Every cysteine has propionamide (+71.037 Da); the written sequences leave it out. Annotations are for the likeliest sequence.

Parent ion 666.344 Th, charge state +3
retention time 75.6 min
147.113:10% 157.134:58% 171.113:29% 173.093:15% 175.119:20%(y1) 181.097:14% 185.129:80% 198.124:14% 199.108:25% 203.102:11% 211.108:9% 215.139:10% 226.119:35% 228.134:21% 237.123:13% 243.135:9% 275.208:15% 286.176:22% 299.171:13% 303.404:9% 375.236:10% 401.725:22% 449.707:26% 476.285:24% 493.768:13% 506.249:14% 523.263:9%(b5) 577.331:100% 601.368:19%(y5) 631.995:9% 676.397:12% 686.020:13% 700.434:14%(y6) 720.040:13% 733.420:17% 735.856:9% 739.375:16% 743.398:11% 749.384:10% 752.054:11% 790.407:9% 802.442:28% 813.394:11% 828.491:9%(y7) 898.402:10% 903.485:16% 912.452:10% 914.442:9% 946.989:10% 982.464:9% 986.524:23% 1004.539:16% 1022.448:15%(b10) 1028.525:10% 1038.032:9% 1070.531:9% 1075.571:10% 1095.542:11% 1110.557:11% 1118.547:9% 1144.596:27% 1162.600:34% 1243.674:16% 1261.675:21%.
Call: HVGQTPAESDFQVLEIAR - 0.85
Mods: none | Chemical formula: C87H137N25O29 | Backbone bonds with an ion: 6 of 17 | Observed mass: 1996.010 Da | Stretches of unproven order: H1-T5, P6-D10, L14-A17

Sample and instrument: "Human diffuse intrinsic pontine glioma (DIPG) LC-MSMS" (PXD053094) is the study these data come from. This sample is of Homo sapiens origin. Conditions of this sample: material: anti-Flag immunoprecipitate from whole-cell lysate; extract: Flag affinity pull-down, SDS-PAGE gel bands. Protein cleavage by trypsin. How were the spectra acquired? On Q Exactive HF, using HCD.